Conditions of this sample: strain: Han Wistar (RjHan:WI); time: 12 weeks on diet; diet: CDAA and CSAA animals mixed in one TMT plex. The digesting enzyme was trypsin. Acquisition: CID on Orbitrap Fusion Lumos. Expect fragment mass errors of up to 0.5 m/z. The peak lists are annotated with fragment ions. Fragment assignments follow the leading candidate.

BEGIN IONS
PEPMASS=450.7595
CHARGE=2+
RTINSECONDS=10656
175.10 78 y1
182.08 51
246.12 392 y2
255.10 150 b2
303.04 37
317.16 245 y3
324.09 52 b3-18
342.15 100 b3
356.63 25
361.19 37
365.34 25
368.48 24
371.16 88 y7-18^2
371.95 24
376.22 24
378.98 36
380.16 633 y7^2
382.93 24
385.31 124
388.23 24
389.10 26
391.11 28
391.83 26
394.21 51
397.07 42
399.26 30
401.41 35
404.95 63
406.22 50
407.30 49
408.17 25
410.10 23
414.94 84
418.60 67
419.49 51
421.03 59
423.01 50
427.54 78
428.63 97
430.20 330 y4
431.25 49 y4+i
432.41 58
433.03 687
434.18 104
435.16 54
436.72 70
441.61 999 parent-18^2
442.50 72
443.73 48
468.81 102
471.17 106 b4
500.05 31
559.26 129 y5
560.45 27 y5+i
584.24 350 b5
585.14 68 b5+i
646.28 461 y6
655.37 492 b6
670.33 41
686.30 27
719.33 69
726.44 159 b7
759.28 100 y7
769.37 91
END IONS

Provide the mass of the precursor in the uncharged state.
The calculation (m/z − 1.00728) × 2 returns 899.504 Da.

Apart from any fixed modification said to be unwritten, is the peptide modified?
Reportable modification: yes; acetylation on the N-terminus.

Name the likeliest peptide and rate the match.
(ac)-VLSELAAR (0.99)

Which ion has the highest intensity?
The ion at m/z 441.61 is parent-18^2, corresponding to the whole peptide after loss of water.

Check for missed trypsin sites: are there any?
Zero missed sites.